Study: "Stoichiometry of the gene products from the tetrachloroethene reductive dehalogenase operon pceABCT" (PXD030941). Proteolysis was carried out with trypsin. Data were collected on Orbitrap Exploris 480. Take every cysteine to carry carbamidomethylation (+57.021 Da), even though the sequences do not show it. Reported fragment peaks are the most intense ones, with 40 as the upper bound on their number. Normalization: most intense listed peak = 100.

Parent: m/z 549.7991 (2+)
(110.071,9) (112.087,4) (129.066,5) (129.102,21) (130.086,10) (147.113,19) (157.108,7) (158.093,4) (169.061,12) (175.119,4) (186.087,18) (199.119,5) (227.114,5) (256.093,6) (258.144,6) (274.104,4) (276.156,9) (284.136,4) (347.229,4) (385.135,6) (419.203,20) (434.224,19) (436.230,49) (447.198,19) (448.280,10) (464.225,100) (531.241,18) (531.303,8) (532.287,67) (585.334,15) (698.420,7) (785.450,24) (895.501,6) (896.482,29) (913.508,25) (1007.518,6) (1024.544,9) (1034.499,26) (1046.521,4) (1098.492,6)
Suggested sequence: GQQSIHTTVK (99%)
Elemental formula: C46H79N15O16
Calculated monoisotopic mass: 1097.5829 Da
Error: +0.7 ppm
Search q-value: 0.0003
Fragment assignments: 110.071 imm H; 129.102 y1-H2O; 130.086 y1-NH3; 147.113 y1; 158.093 a2; 169.061 b2-NH3; 186.087 b2; 347.229 y3; 448.280 y4; 585.334 y5; 698.420 y6; 785.450 y7; 895.501 y8-H2O; 896.482 y8-NH3; 913.508 y8; 1024.544 y9-NH3